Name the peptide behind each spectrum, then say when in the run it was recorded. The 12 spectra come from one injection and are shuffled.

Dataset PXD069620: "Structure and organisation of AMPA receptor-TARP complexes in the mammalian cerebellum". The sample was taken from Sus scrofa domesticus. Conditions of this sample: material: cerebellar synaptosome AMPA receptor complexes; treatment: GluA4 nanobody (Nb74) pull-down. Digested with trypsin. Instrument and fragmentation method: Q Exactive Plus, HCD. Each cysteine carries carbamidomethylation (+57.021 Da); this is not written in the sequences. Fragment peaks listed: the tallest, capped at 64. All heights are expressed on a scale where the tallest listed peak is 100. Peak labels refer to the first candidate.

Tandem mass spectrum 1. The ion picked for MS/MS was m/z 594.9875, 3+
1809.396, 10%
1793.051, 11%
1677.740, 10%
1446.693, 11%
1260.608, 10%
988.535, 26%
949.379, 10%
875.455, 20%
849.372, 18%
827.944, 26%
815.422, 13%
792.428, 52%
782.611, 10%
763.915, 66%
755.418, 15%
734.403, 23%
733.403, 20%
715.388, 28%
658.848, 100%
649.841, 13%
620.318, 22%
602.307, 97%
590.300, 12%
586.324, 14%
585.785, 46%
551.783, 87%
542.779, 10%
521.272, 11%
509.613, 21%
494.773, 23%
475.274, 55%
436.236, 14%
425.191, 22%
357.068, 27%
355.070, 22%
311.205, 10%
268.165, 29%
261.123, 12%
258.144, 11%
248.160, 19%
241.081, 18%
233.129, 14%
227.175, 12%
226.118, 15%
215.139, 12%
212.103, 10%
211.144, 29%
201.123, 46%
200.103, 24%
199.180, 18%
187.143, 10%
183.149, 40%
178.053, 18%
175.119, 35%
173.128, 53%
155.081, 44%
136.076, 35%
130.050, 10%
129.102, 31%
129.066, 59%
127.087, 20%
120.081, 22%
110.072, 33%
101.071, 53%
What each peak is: {"y1 +R": 175.119, "y4 +GSR": 475.274, "y5 +D": 590.300, "y10++": 551.783, "y11++ +T": 602.307, "y12++ +L": 658.848, "y13++ +L": 715.388, "y14++ +P": 763.915, "y15++ +G": 792.428, "y16++ +A": 827.944, "b2 +GA": 129.066, "b3 +A": 200.103, "y10-H2O++": 542.779, "y12-H2O++": 649.841, "a2": 101.071, "internal GP-CO": 127.087, "internal GP": 155.081, "internal SL-CO": 173.128, "internal PL-CO": 183.149, "internal LT-CO": 187.143, "internal LL-CO": 199.180, "internal SL": 201.123, "internal PL": 211.144, "internal LT": 215.139, "internal AGP": 226.118, "internal LL": 227.175, "internal GPL": 268.165}
First choice: GAAGPLLTPSQSLDGSRR
Confidence in the match: secure
RT (min): 48.7

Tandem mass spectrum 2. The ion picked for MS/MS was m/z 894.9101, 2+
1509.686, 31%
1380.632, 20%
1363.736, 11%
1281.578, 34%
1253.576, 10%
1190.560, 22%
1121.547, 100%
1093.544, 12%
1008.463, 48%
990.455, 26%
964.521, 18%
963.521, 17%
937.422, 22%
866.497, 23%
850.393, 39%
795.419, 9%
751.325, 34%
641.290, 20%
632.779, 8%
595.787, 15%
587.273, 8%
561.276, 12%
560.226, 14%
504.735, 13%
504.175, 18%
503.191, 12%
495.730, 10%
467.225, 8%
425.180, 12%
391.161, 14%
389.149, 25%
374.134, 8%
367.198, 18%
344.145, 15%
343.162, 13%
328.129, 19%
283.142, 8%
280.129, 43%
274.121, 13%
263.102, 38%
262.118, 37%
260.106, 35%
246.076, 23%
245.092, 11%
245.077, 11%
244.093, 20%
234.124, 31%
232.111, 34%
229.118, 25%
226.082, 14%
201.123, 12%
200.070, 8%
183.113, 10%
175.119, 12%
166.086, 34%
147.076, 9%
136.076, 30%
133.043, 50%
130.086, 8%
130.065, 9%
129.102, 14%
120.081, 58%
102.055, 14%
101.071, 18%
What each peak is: {"y1 +F": 166.086, "y2 +N": 280.129, "b7": 751.325, "b8 +V": 850.393, "b9 +S": 937.422, "b10 +A": 1008.463, "b10++": 504.735, "b11 +I": 1121.547, "b11++": 561.276, "b12 +C": 1281.578, "b12++": 641.290, "b14 +VE": 1509.686, "y2-H2O": 262.118, "y2-NH3": 263.102, "y3-H2O": 391.161, "b10-H2O": 990.455, "b10-H2O++": 495.730, "b12-NH3++": 632.779, "a2": 101.071, "a12": 1253.576, "internal VE-CO": 201.123, "internal EN-H2O": 226.082, "internal VE": 229.118, "internal CV-CO": 232.111, "internal EN": 244.093, "internal CV": 260.106, "internal IC": 274.121, "internal VEN": 343.162, "internal CVE": 389.149, "internal CVEN": 503.191, "immonium E": 102.055, "immonium F": 120.081, "immonium C(cam)": 133.043}
First choice: AGQNGWHVSAICVENF
Confidence in the match: secure
RT (min): 72.1

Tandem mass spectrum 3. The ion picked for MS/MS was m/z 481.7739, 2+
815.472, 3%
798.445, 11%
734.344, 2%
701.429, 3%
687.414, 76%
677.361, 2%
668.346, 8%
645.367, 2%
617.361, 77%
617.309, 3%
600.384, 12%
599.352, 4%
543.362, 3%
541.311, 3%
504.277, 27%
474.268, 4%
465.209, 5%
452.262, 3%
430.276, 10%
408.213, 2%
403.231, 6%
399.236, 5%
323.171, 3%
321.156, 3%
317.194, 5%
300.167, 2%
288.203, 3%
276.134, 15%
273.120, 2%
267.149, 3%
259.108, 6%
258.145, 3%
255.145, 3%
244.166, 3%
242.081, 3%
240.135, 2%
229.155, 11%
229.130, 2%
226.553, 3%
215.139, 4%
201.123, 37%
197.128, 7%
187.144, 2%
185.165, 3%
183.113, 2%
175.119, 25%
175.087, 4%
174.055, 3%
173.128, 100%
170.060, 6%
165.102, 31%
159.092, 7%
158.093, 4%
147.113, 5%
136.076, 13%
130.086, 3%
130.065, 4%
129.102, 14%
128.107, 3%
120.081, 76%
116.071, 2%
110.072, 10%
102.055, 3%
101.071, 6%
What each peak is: {"y1 +R": 175.119, "y3 +AA": 317.194, "y4 +I": 430.276, "y5 +I": 543.362, "y6 +G": 600.384, "y7 +S": 687.414, "y8 +Q": 815.472, "b2 +FQ": 276.134, "y1-NH3": 158.093, "y2-NH3": 229.130, "y3-NH3": 300.167, "y8-NH3": 798.445, "y8-H2O++": 399.236, "b2-NH3": 259.108, "internal SGI-H2O": 240.135, "internal SGI": 258.145, "internal QSG": 273.120, "immonium Q": 101.071, "immonium F": 120.081}
First choice: FQSGIIAAR
Confidence in the match: secure
RT (min): 39.6

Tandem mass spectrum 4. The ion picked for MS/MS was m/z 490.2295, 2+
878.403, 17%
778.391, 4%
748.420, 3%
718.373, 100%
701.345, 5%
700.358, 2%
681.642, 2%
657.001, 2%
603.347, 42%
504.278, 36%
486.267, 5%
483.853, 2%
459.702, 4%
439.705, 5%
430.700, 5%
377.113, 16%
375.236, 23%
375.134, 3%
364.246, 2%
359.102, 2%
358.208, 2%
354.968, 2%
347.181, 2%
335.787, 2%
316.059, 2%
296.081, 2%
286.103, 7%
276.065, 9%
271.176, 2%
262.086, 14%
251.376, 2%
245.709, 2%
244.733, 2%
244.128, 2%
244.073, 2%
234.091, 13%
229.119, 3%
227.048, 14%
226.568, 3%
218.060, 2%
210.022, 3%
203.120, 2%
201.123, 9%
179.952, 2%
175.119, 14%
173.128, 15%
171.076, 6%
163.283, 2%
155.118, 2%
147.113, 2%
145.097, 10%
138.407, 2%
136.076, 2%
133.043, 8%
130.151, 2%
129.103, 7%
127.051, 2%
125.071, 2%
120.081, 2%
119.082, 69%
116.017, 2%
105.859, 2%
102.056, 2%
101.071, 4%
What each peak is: {"y1 +R": 175.119, "y3 +SL": 375.236, "y4 +E": 504.278, "y5 +V": 603.347, "y6 +D": 718.373, "y7 +C": 878.403, "y7++": 439.705, "b2 +TC": 262.086, "b3 +D": 377.113, "y2-NH3": 271.176, "y3-NH3": 358.208, "y4-H2O": 486.267, "y4-NH3++": 244.128, "y6-H2O": 700.358, "y6-NH3": 701.345, "y7-H2O++": 430.700, "b2-H2O": 244.073, "b3-H2O": 359.102, "a2": 234.091, "internal SL-CO": 173.128, "internal SL": 201.123, "internal VE": 229.119, "internal CD": 276.065, "internal CDV": 375.134, "immonium E": 102.056, "immonium C(cam)": 133.043}
First choice: TCDVESLR
Confidence in the match: secure
RT (min): 24.5

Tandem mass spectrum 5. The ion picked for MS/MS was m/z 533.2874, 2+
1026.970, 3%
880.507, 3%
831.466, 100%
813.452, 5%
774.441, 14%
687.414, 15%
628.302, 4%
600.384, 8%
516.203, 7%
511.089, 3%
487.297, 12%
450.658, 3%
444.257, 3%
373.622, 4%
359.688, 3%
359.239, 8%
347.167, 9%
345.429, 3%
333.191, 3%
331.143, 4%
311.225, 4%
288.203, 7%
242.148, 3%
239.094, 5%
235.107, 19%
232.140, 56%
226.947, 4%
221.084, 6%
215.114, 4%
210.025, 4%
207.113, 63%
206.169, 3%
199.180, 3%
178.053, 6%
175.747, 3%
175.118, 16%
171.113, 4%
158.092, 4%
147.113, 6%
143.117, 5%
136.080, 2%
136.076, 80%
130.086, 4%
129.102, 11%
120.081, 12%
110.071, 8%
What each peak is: {"y1 +R": 175.118, "y2 +L": 288.203, "y3 +A": 359.239, "y4 +Q": 487.297, "y5 +I": 600.384, "y6 +S": 687.414, "y7 +S": 774.441, "y8 +G": 831.466, "b2 +AY": 235.107, "y1-NH3": 158.092, "y8-H2O": 813.452, "a2": 207.113, "internal IQ": 242.148, "immonium Y": 136.076}
First choice: AYGSSIQALR
Confidence in the match: secure
RT (min): 39.8

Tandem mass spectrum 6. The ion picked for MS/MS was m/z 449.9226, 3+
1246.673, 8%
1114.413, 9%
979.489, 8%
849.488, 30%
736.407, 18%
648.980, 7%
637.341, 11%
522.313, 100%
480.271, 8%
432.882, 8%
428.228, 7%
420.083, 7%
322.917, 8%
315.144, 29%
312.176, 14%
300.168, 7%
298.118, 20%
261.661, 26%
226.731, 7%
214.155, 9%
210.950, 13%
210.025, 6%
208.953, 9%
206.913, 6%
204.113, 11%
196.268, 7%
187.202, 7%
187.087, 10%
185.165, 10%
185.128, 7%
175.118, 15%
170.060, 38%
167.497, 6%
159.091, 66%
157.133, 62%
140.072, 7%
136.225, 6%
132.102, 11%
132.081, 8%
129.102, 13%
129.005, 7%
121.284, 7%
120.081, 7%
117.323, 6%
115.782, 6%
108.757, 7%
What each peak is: {"y1 +R": 175.118, "y2 +H": 312.176, "y4 +PL": 522.313, "y4++": 261.661, "y5 +D": 637.341, "y6 +V": 736.407, "y7 +I": 849.488, "b2 +AI": 185.128, "y8-H2O++": 480.271, "a2": 157.133, "internal IW": 300.168, "internal WQ": 315.144, "internal IWQ": 428.228, "immonium W": 159.091}
First choice: AIWQIVDPLHR
Confidence in the match: secure
RT (min): 72.8

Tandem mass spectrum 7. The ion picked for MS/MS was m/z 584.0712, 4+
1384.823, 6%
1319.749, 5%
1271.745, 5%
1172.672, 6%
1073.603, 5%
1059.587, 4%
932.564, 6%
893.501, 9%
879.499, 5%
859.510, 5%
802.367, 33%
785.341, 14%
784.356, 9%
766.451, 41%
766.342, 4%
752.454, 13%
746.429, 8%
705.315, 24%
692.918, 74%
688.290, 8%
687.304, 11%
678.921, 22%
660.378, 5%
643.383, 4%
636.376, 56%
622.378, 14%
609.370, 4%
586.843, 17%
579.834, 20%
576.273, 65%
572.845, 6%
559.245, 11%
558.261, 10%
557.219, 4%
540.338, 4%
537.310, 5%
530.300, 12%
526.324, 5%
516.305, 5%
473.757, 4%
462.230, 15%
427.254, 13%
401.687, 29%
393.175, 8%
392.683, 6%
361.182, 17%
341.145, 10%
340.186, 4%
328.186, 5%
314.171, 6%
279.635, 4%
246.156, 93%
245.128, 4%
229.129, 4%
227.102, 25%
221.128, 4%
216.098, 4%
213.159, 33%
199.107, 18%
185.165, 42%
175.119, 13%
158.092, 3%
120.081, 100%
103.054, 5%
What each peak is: {"y1 +R": 175.119, "y2 +A": 246.156, "y3 +D": 361.182, "y4 +T": 462.230, "y5 +N": 576.273, "y6 +E": 705.315, "y7 +P": 802.367, "y7++": 401.687, "b2 +VL": 213.159, "b4 +VD": 427.254, "b5 +V": 526.324, "b8 +LHR": 932.564, "b10++ +PE": 579.834, "b11 +L": 1271.745, "b11++": 636.376, "b12 +L": 1384.823, "b12++": 692.918, "b13++ +F": 766.451, "b15++ +PE": 879.499, "y1-NH3": 158.092, "y2-NH3": 229.129, "y5-H2O": 558.261, "y5-NH3": 559.245, "y5-H2O++": 279.635, "y6-H2O": 687.304, "y6-NH3": 688.290, "y7-H2O": 784.356, "y7-NH3": 785.341, "y7-H2O++": 392.683, "y7-NH3++": 393.175, "a2": 185.165, "internal PE-CO": 199.107, "internal NT": 216.098, "internal PE": 227.102, "internal FP": 245.128, "internal VDV": 314.171, "internal LVD": 328.186, "internal PEL": 340.186, "internal PEN": 341.145, "internal PENTD": 557.219, "immonium F": 120.081}
First choice: VLVDVLHRPELLFPENTDAR
Confidence in the match: secure
RT (min): 72.5

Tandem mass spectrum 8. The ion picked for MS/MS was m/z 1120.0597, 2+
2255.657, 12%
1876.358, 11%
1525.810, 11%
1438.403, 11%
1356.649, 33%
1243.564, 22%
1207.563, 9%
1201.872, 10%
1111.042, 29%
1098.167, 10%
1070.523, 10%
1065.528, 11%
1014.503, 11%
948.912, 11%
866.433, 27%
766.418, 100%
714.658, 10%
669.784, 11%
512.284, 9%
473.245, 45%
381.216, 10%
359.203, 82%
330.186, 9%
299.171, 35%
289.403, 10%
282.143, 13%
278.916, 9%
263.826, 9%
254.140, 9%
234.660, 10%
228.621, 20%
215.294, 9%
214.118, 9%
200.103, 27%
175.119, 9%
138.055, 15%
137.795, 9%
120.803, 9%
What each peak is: {"y1 +R": 175.119, "y3 +PS": 359.203, "y4 +N": 473.245, "y7 +PPV": 766.418, "y9 +M[+15.9949]T": 1014.503, "y11 +ND": 1243.564, "y12 +L": 1356.649, "b2 +QA": 200.103, "b3 +V": 299.171, "b5 +VN": 512.284, "y10-CH4SO": 1065.528, "b3-NH3": 282.143, "b4-NH3": 381.216, "b9-NH3": 866.433, "precursor-H2O++": 1111.042, "internal VN": 214.118}
First choice: QAVVNSGNLLNDM[+15.9949]TPPVNPSR
Confidence in the match: secure
RT (min): 59.1

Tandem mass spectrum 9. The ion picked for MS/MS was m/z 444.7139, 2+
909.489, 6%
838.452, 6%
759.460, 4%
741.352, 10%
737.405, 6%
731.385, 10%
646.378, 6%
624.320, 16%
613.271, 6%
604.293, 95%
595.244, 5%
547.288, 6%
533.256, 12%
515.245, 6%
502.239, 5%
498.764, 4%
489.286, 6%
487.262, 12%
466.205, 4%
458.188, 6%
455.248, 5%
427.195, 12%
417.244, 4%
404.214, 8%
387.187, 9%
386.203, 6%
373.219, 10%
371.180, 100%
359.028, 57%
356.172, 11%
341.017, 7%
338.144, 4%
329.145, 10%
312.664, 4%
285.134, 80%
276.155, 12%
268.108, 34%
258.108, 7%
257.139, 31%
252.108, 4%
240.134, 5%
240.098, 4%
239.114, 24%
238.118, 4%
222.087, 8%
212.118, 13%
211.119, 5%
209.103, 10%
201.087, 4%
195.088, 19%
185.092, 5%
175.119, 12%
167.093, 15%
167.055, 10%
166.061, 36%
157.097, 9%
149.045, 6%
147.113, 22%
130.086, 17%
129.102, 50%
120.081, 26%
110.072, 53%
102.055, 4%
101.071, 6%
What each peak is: {"y1 +K": 147.113, "y2 +E": 276.155, "y3 +Q": 404.214, "y4 +E": 533.256, "y5 +A": 604.293, "y6 +H": 741.352, "y6++": 371.180, "b2 +FH": 285.134, "b3 +A": 356.172, "b5 +EQ": 613.271, "y1-H2O": 129.102, "y1-NH3": 130.086, "y3-H2O": 386.203, "y3-NH3": 387.187, "y4-H2O": 515.245, "a2": 257.139, "internal AE": 201.087, "internal HA": 209.103, "internal EQ-H2O": 240.098, "internal EQ": 258.108, "internal AEQ": 329.145, "internal HAE": 338.144, "internal AEQE": 458.188, "internal HAEQ": 466.205, "immonium Q": 101.071, "immonium E": 102.055, "immonium H": 110.072, "immonium F": 120.081}
First choice: FHAEQEK
Confidence in the match: secure
RT (min): 16.8

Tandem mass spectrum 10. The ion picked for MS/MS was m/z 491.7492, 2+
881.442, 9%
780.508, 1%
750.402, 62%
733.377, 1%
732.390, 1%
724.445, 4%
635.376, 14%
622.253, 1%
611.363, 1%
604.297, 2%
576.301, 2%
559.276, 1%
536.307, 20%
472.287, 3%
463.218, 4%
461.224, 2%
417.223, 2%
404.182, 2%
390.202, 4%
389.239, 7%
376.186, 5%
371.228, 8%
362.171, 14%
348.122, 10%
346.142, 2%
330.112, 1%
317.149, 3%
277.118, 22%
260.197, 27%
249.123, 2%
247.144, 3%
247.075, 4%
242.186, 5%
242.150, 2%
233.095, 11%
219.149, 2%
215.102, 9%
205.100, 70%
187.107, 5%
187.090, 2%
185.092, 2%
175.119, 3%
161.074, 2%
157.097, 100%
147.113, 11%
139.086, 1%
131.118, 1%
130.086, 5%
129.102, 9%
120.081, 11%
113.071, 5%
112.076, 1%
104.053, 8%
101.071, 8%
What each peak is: {"y1 +K": 147.113, "y2 +L": 260.197, "y3 +E": 389.239, "y4 +F": 536.307, "y5 +V": 635.376, "y6 +D": 750.402, "y7 +M": 881.442, "b2 +TM": 233.095, "b3 +D": 348.122, "y1-H2O": 129.102, "y1-NH3": 130.086, "y2-H2O": 242.186, "y3-H2O": 371.228, "y6-H2O": 732.390, "y6-NH3": 733.377, "b3-H2O": 330.112, "a2": 205.100, "internal DV-CO": 187.107, "internal DV": 215.102, "internal VF-CO": 219.149, "internal MD": 247.075, "internal VF": 247.144, "internal FE-CO": 249.123, "internal FE": 277.118, "internal MDV": 346.142, "internal DVF": 362.171, "internal VFE": 376.186, "internal FEL": 390.202, "immonium M": 104.053, "immonium F": 120.081}
First choice: TMDVFELK
Confidence in the match: secure
RT (min): 69.1

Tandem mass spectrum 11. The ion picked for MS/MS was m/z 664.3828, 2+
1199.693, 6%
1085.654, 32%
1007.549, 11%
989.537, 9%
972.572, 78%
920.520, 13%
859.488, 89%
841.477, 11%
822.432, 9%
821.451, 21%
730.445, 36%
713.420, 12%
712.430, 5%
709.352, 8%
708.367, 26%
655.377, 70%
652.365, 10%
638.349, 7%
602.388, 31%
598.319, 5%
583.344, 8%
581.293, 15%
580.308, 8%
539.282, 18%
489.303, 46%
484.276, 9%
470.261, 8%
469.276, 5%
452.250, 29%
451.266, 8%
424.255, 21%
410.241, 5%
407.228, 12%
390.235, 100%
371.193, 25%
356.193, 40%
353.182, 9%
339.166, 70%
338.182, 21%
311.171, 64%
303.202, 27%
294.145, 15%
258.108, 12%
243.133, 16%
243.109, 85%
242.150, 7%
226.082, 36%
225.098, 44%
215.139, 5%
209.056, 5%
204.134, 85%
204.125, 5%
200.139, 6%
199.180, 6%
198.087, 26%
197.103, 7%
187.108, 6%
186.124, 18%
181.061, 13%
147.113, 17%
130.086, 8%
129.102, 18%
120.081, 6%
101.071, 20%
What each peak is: {"y1 +K": 147.113, "y2 +G": 204.134, "y3 +V": 303.202, "y4 +S": 390.235, "y5 +V": 489.303, "y6 +I": 602.388, "y7 +Q": 730.445, "y8 +E": 859.488, "y9 +L": 972.572, "y10 +I": 1085.654, "y11 +N": 1199.693, "b2 +QN": 243.109, "b3 +I": 356.193, "b4 +L": 469.276, "b5 +E": 598.319, "y1-H2O": 129.102, "y1-NH3": 130.086, "y2-H2O": 186.124, "y2-NH3": 187.108, "y7-H2O": 712.430, "y7-NH3": 713.420, "y8-H2O": 841.477, "b2-H2O": 225.098, "b2-NH3": 226.082, "b3-H2O": 338.182, "b3-NH3": 339.166, "b4-H2O": 451.266, "b4-NH3": 452.250, "b5-H2O": 580.308, "b5-NH3": 581.293, "b6-H2O": 708.367, "b6-NH3": 709.352, "b7-H2O": 821.451, "b7-NH3": 822.432, "b8-H2O": 920.520, "b9-H2O": 1007.549, "a1": 101.071, "precursor-H2O++": 655.377, "internal LE-CO": 215.139, "internal QI": 242.150, "internal LE": 243.133, "internal EQ": 258.108, "internal LEQ-H2O": 353.182, "internal LEQ": 371.193, "internal NILE": 470.261, "internal ILEQ": 484.276}
First choice: QNILEQIVSVGK
Confidence in the match: secure
RT (min): 74.1

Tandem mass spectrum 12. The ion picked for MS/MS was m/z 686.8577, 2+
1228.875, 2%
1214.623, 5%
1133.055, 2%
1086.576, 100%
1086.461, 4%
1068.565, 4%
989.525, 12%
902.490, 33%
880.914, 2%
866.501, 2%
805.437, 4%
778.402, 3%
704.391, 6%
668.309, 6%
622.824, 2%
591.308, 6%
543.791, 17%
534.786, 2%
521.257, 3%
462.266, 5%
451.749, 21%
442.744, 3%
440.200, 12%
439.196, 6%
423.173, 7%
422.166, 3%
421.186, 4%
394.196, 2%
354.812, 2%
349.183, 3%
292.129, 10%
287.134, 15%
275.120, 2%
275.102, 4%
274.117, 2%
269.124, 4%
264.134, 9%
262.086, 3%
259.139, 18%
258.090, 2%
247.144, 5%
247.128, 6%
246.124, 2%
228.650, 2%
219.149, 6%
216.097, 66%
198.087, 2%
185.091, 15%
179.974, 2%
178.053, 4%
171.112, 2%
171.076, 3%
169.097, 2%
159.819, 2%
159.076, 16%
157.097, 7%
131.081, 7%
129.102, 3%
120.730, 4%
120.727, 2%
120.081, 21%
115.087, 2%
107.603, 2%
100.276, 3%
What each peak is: {"y3 +SSR": 349.183, "y4 +L": 462.266, "y5 +E": 591.308, "y6 +L": 704.391, "y7 +T": 805.437, "y8 +P": 902.490, "y8++": 451.749, "y9 +S": 989.525, "y10 +P": 1086.576, "y10++": 543.791, "y12 +GA": 1214.623, "b2 +SA": 159.076, "b3 +G": 216.097, "b4 +A": 287.134, "y8-H2O++": 442.744, "y10-H2O": 1068.565, "y10-H2O++": 534.786, "b3-H2O": 198.087, "b4-H2O": 269.124, "a2": 131.081, "a4": 259.139, "internal PS-CO": 157.097, "internal AP": 169.097, "internal PS": 185.091}
First choice: SAGAPSPTLELSSR
Confidence in the match: secure
RT (min): 45.6